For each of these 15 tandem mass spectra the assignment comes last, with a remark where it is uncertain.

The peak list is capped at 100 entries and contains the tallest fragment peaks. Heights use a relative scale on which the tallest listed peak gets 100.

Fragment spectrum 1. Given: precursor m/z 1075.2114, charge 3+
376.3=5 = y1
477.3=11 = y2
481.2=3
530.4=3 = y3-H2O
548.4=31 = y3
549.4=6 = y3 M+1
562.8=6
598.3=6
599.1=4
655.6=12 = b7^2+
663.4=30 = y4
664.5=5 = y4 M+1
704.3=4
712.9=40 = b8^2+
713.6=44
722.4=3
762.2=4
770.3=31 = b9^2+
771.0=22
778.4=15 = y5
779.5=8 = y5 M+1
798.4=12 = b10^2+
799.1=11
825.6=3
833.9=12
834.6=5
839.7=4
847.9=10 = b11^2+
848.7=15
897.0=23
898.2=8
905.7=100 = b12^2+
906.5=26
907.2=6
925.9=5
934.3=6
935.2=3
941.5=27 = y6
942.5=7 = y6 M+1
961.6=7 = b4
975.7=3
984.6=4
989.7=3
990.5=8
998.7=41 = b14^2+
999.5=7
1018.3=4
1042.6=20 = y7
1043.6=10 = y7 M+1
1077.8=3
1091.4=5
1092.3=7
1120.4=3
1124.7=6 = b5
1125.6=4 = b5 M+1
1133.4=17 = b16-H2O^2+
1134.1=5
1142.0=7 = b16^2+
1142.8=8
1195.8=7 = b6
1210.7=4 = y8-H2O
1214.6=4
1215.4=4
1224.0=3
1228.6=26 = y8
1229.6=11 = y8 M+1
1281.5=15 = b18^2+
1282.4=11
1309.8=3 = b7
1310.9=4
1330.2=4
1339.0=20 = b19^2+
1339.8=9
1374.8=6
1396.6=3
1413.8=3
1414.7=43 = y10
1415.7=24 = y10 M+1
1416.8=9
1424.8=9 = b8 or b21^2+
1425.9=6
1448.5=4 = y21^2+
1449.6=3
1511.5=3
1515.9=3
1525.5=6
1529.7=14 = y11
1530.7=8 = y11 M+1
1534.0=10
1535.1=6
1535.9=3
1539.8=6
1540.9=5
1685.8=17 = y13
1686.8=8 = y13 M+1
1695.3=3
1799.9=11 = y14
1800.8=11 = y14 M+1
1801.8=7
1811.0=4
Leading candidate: (+229.16)-VFK(+229.16)QYANDNGVDGEWTYDDATK(+229.16)
ID confidence: very high
Modifications: a TMT 6/10/11-plex tag on the N-terminus, a TMT 6/10/11-plex tag on K3 and a TMT 6/10/11-plex tag on K22
Error: +1.4 ppm
Bonds covered: 18 of 21

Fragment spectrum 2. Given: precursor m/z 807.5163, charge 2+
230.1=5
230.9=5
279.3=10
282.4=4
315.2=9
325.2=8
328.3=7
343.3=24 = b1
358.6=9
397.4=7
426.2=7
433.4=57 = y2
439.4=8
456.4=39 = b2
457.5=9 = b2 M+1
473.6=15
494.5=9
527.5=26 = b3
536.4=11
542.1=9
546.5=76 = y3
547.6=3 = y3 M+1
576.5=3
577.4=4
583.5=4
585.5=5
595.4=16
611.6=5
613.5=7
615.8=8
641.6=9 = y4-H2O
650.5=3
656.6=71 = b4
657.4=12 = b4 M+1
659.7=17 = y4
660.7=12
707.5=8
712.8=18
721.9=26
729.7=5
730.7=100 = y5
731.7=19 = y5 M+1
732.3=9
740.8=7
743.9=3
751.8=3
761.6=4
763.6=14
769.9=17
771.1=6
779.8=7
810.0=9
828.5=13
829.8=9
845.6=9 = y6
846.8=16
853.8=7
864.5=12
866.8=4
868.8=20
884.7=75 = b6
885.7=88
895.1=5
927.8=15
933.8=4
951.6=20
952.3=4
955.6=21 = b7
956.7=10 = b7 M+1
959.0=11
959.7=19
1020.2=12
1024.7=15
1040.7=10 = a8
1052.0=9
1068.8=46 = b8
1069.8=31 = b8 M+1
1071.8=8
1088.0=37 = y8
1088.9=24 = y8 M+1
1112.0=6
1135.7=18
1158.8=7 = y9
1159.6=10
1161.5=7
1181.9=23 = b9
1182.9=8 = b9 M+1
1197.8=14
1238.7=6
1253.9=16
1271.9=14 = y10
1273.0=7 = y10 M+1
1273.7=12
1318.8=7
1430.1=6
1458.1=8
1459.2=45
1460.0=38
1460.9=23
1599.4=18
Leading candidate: (+229.16)-LLAELDAIIGK(+229.16)
ID confidence: very high
Modifications: a TMT 6/10/11-plex tag on the N-terminus and a TMT 6/10/11-plex tag on K11
Error: +0.7 ppm
Bonds covered: 9 of 10

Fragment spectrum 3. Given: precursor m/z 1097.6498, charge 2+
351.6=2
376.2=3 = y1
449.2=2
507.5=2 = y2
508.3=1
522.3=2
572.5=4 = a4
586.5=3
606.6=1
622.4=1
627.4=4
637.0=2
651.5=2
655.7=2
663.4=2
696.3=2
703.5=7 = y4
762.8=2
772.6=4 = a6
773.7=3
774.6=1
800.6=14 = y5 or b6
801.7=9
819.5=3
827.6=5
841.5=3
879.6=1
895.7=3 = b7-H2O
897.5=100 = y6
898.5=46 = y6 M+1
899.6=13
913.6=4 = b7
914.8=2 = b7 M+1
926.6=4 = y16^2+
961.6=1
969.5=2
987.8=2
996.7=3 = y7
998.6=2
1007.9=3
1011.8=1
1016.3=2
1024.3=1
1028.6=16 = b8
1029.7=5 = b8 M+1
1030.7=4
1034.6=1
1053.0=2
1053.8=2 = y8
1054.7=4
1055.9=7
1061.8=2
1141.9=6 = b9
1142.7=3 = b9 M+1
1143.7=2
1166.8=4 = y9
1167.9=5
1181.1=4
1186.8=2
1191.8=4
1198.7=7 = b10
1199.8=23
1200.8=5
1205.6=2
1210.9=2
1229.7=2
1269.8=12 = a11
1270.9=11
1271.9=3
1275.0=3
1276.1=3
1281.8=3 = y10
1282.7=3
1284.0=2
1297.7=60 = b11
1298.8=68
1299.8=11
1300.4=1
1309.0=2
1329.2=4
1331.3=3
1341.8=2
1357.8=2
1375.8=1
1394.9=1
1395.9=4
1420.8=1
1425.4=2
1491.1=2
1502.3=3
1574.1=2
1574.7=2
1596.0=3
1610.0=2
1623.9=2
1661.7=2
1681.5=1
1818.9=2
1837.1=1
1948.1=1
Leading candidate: (+229.16)-LGSIAEIDLGVPPPVMK(+229.16)
ID confidence: very high
Modifications: a TMT 6/10/11-plex tag on the N-terminus and a TMT 6/10/11-plex tag on K17
Error: +0.1 ppm
Bonds covered: 9 of 16

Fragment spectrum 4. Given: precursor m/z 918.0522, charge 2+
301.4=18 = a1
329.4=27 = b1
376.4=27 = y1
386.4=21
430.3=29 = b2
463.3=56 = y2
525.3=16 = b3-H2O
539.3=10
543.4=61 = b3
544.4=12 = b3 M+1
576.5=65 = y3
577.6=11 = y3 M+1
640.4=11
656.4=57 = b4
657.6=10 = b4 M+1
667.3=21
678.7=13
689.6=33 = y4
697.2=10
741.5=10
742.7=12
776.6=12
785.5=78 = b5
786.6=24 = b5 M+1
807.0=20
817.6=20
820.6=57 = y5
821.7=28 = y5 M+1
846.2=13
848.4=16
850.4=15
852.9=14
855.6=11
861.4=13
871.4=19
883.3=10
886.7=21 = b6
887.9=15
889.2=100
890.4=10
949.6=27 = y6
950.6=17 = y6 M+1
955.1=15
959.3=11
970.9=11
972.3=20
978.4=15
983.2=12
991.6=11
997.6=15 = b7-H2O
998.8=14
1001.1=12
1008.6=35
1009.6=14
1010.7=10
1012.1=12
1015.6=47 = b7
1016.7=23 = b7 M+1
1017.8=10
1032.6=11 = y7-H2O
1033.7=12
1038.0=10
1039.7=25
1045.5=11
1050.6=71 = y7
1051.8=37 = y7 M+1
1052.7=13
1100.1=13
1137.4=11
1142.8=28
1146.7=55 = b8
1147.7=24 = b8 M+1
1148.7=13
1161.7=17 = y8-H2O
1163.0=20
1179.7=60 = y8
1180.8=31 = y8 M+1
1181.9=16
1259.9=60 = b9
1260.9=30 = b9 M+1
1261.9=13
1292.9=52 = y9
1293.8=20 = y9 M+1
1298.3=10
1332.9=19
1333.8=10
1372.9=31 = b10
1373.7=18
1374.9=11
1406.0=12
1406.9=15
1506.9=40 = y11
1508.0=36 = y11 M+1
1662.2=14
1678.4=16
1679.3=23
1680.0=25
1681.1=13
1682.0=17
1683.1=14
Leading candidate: (+229.16)-VTLLETEMLLSK(+229.16)
ID confidence: very high
Modifications: a TMT 6/10/11-plex tag on the N-terminus and a TMT 6/10/11-plex tag on K12
Error: +0.4 ppm
Bonds covered: 11 of 11

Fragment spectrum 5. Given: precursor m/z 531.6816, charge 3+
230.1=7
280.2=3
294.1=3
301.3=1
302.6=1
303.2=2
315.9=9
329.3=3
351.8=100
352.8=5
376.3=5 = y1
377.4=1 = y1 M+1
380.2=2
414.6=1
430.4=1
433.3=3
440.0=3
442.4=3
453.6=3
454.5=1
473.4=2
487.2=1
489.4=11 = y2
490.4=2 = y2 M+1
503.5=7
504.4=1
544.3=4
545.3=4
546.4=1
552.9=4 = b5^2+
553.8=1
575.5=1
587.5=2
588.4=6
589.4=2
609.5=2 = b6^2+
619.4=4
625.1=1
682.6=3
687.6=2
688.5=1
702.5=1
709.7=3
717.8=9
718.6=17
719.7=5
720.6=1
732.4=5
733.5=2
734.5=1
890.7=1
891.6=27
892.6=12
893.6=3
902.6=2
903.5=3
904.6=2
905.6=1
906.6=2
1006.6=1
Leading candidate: (+229.16)-K(+229.16)VMRMLK(+229.16)
ID confidence: high
Modifications: a TMT 6/10/11-plex tag on the N-terminus, a TMT 6/10/11-plex tag on K1 and a TMT 6/10/11-plex tag on K7
Error: -0.5 ppm
Bonds covered: 2 of 6

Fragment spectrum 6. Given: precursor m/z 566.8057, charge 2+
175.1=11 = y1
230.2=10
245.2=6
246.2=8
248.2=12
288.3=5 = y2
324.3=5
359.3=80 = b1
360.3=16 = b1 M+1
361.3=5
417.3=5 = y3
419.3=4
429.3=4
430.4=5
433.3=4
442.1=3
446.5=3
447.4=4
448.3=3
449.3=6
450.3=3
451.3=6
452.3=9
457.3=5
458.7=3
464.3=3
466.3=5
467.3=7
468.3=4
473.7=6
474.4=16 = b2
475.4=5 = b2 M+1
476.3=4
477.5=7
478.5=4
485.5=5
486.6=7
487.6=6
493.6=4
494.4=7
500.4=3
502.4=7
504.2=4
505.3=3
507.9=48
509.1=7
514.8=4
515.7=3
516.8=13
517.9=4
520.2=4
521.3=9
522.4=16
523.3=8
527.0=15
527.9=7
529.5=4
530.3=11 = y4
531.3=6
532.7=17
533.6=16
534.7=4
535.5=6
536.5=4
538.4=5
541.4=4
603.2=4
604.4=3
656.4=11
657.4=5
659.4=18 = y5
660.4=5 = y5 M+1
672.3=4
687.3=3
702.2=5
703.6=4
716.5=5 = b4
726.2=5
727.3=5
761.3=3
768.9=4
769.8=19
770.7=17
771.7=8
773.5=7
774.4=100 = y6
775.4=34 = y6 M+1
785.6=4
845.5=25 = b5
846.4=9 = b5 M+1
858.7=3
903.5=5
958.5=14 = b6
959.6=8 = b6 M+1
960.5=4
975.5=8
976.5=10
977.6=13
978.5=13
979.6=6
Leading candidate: (+229.16)-EDELELR
ID confidence: moderate
Competing matches: (+229.16)-EDEELLR (very low)

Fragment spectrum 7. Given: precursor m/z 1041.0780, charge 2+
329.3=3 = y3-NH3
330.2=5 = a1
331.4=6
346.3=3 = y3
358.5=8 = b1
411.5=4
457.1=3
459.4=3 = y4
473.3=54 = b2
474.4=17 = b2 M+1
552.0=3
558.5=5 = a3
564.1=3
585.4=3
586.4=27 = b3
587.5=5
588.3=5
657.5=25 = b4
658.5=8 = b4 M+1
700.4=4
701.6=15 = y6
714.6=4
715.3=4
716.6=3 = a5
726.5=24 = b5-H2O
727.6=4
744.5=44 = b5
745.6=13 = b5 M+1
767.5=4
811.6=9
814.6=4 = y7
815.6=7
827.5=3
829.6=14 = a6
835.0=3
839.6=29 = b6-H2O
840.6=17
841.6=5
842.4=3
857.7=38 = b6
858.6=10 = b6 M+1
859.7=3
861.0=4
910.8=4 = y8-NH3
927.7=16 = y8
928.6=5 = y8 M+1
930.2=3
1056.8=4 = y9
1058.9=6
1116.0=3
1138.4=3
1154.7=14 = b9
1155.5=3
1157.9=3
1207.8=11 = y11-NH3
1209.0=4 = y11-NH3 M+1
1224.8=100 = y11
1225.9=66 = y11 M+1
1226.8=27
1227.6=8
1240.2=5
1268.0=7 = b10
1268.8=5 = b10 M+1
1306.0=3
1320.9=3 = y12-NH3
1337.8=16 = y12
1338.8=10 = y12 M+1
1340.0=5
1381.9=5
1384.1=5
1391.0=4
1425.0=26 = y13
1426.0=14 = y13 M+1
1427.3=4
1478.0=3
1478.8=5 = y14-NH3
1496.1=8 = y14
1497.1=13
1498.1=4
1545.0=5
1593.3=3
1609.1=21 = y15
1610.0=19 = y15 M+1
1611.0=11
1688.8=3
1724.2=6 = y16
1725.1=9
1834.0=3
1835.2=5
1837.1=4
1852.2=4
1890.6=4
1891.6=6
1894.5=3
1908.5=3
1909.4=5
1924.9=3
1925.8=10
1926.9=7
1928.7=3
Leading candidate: (+229.16)-QDLASLPAELINQIGNR
ID confidence: very high
Modifications: a TMT 6/10/11-plex tag on the N-terminus
Error: -3.1 ppm
Bonds covered: 12 of 16

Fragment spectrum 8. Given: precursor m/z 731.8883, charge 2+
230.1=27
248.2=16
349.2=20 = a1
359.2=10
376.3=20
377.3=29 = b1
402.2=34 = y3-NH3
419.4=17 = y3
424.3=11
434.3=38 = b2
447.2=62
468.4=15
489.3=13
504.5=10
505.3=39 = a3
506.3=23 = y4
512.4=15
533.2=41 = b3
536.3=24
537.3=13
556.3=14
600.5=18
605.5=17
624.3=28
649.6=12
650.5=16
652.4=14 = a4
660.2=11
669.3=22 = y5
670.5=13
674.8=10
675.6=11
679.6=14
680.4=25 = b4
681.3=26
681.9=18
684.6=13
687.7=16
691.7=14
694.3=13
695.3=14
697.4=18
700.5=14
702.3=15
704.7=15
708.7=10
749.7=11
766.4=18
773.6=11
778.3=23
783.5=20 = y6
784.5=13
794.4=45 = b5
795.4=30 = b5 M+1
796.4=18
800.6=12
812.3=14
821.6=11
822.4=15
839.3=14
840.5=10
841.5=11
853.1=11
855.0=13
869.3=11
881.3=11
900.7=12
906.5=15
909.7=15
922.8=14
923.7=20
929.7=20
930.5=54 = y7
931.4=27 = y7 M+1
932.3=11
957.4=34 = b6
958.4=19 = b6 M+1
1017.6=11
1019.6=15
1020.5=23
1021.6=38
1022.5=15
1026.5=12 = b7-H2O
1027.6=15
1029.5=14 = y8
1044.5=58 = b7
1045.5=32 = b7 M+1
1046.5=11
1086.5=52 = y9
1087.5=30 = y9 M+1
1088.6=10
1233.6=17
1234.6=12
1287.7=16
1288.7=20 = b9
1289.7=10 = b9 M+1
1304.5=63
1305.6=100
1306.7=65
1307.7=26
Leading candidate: (+229.16)-FGVFNYSPFR
ID confidence: very high
Modifications: a TMT 6/10/11-plex tag on the N-terminus
Error: +0.9 ppm
Bonds covered: 8 of 9

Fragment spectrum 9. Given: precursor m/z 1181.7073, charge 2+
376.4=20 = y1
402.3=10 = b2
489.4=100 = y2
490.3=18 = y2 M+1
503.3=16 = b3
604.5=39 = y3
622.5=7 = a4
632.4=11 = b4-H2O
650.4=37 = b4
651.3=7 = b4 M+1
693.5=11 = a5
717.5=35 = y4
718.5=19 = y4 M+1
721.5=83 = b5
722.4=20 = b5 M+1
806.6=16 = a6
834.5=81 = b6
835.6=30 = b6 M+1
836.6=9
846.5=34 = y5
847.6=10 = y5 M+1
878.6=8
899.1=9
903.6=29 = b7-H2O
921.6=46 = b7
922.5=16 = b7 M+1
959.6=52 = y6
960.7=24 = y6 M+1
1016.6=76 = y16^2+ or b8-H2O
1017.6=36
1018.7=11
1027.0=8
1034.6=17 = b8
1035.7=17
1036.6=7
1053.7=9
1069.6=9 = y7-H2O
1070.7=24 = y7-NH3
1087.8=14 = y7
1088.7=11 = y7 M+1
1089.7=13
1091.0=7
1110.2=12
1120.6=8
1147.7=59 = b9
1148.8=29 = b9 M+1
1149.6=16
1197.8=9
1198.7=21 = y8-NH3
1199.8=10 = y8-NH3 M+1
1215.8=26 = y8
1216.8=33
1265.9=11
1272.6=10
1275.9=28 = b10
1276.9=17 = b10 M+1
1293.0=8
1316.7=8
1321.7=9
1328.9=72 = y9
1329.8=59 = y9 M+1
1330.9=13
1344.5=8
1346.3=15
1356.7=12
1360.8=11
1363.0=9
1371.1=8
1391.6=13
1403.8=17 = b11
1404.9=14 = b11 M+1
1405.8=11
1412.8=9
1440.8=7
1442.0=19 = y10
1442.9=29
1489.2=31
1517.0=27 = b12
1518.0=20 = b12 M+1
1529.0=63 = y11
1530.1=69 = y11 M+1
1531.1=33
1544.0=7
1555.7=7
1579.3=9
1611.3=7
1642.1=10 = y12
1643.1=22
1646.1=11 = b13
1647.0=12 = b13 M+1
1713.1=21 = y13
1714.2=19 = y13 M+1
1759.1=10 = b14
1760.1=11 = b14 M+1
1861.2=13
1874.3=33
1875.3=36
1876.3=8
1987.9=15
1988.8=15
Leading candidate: (+229.16)-TATFAISILQQIELDLK(+229.16)
ID confidence: very high
Modifications: a TMT 6/10/11-plex tag on the N-terminus and a TMT 6/10/11-plex tag on K17
Error: +3.2 ppm
Bonds covered: 15 of 16

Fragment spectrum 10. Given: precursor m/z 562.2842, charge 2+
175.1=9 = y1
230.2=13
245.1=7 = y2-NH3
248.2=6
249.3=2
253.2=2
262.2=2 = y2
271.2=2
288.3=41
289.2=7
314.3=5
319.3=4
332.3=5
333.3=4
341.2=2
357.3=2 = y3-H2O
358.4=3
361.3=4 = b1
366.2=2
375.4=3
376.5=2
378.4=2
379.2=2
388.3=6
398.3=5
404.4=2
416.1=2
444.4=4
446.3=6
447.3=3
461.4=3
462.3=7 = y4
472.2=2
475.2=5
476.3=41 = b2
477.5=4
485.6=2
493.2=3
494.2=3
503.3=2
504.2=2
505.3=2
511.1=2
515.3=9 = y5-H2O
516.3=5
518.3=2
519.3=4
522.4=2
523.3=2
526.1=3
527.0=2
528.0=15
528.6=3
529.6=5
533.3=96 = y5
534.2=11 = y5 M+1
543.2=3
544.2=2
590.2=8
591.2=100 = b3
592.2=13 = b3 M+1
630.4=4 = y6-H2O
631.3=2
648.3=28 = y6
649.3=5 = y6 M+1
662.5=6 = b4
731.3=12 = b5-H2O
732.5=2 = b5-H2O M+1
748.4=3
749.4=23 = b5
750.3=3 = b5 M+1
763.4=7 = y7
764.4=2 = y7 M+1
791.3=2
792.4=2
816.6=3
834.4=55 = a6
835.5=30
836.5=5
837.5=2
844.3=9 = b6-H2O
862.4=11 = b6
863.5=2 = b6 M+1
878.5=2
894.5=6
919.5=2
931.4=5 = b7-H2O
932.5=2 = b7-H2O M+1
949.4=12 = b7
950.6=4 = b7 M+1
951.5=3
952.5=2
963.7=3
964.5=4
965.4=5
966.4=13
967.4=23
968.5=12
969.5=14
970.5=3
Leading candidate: (+229.16)-MDDASISR
ID confidence: very high
Modifications: a TMT 6/10/11-plex tag on the N-terminus
Error: -0.3 ppm
Bonds covered: 7 of 7

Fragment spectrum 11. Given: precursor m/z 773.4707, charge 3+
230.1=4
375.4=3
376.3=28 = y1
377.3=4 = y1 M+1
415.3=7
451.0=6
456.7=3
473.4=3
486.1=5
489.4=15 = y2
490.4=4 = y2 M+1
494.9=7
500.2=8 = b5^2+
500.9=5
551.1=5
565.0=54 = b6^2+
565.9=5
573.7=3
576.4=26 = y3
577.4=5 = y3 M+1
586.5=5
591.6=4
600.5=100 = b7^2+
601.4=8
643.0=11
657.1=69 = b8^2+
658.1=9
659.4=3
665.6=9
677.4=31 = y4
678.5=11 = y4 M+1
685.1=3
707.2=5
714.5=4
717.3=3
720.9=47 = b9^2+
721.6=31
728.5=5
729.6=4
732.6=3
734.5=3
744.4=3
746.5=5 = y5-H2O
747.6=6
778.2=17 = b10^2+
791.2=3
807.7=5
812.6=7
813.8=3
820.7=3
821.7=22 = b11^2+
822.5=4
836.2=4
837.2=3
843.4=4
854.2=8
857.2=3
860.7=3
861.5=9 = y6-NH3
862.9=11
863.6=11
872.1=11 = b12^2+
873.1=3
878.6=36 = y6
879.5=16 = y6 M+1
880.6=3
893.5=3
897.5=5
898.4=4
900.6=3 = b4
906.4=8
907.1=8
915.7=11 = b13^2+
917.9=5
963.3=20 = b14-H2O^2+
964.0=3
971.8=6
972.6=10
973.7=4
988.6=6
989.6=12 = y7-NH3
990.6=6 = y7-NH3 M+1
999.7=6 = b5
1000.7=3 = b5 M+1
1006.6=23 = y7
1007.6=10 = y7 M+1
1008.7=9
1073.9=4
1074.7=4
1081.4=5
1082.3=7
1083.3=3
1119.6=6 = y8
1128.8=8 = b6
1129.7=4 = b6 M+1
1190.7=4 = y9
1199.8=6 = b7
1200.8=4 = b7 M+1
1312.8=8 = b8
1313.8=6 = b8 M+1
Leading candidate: (+229.16)-LK(+229.16)EAVEAIQNSTSIK(+229.16)
ID confidence: very high
Modifications: a TMT 6/10/11-plex tag on the N-terminus, a TMT 6/10/11-plex tag on K2 and a TMT 6/10/11-plex tag on K15
Error: +3.3 ppm
Bonds covered: 11 of 14

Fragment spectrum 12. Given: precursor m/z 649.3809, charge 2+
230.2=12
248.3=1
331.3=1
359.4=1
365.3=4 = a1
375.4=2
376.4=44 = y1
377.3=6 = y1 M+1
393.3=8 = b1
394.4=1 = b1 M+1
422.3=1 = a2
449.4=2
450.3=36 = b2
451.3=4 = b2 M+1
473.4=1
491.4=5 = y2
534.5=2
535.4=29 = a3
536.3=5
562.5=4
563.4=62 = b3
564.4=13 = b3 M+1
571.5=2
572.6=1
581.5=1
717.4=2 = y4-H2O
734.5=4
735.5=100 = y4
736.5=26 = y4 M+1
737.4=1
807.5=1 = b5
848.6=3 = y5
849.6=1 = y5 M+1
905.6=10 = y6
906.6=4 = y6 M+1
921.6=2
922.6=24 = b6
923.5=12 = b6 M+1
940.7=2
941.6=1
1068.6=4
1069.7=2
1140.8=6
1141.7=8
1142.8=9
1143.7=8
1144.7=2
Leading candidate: (+229.16)-YGIPFDK(+229.16)
ID confidence: very high
Modifications: a TMT 6/10/11-plex tag on the N-terminus and a TMT 6/10/11-plex tag on K7
Error: -0.9 ppm
Bonds covered: 5 of 6

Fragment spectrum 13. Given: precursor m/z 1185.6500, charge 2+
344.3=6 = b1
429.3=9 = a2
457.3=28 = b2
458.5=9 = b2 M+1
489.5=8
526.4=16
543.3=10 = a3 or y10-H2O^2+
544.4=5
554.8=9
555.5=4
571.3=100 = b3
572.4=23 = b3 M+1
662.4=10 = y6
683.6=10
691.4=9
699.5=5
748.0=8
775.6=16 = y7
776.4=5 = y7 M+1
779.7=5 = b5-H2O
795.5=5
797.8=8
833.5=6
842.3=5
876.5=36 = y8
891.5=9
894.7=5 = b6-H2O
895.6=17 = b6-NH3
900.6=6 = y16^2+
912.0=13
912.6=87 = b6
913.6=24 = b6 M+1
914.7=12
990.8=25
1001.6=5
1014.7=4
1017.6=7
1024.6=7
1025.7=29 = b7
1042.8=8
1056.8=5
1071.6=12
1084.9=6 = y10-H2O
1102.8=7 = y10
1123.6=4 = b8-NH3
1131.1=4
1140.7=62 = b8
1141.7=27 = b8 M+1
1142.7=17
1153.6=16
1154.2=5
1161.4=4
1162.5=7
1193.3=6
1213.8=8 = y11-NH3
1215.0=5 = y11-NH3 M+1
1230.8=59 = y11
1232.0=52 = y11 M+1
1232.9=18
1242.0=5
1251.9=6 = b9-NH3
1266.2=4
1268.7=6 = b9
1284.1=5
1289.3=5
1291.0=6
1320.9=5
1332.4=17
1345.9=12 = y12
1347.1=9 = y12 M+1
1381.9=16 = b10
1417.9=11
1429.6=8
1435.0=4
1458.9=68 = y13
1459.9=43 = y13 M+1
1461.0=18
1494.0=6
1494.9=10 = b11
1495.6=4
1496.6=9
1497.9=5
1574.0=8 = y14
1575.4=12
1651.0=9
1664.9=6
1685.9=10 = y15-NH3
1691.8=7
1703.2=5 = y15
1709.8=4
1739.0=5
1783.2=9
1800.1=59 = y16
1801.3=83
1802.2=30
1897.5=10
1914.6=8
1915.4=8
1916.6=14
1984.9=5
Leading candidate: (+229.16)-NLNPEDIDQLITISGMVIR
ID confidence: very high
Modifications: a TMT 6/10/11-plex tag on the N-terminus
Error: +1.1 ppm
Bonds covered: 13 of 18

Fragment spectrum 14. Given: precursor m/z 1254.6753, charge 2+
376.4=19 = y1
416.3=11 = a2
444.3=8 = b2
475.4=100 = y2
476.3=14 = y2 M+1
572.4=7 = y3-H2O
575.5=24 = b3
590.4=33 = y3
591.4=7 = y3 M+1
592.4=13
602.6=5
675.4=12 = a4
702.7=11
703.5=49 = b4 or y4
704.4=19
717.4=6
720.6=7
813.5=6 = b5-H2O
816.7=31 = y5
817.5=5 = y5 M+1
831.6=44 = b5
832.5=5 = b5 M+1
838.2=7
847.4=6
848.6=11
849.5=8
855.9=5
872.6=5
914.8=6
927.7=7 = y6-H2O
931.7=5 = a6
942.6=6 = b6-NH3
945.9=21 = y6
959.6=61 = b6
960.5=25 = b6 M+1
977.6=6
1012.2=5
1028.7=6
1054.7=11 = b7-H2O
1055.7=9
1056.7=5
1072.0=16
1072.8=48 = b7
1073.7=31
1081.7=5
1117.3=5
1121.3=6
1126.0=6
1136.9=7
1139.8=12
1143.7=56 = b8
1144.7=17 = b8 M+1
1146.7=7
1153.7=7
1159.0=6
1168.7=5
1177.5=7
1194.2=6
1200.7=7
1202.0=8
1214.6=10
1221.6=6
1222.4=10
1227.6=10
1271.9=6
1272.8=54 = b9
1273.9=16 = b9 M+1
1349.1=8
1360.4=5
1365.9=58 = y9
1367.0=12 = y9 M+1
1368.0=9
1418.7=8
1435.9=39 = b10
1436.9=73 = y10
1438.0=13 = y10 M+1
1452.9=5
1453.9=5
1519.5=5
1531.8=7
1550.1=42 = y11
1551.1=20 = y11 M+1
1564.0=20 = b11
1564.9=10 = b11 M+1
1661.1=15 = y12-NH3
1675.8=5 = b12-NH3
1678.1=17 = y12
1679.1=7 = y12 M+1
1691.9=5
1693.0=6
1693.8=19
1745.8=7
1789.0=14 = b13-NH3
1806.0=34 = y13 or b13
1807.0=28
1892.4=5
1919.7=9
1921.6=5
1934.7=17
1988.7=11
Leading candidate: (+229.16)-DVMQQQLAEYQELLDVK(+229.16)
ID confidence: very high
Modifications: a TMT 6/10/11-plex tag on the N-terminus and a TMT 6/10/11-plex tag on K17
Error: +0.5 ppm
Bonds covered: 13 of 16

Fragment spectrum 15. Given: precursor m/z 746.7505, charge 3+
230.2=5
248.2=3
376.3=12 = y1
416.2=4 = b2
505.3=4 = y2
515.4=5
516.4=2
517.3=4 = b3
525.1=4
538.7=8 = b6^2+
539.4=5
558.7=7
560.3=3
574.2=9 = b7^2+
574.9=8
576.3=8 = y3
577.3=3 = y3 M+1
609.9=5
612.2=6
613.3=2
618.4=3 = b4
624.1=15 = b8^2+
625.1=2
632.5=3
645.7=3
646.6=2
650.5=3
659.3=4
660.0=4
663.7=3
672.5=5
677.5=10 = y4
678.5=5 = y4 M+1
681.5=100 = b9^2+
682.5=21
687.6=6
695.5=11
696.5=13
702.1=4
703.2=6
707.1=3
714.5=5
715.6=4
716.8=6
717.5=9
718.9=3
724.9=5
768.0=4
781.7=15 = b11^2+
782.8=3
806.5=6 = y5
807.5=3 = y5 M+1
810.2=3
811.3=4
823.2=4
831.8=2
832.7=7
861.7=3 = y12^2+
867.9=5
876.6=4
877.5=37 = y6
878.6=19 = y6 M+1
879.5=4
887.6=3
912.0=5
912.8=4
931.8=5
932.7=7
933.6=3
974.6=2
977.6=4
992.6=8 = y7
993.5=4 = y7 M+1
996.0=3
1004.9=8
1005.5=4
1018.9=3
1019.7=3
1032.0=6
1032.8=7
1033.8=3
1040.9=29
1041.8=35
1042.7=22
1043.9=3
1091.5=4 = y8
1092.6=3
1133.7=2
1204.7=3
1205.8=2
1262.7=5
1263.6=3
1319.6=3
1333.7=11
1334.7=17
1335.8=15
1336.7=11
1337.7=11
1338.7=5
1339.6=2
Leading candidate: (+229.16)-GETTTK(+229.16)AVDAETAEK(+229.16)
ID confidence: very high
Modifications: a TMT 6/10/11-plex tag on the N-terminus, a TMT 6/10/11-plex tag on K6 and a TMT 6/10/11-plex tag on K15
Error: -2.8 ppm
Bonds covered: 12 of 14

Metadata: Biological source: Homo sapiens. Sample details: extract: KDM4C chromatin immunoprecipitation (RIME). The digesting enzyme was trypsin. Spectra were acquired by CID fragmentation; the instrument was LTQ Orbitrap Velos. MS2 resolution: low (0.5 m/z tolerance).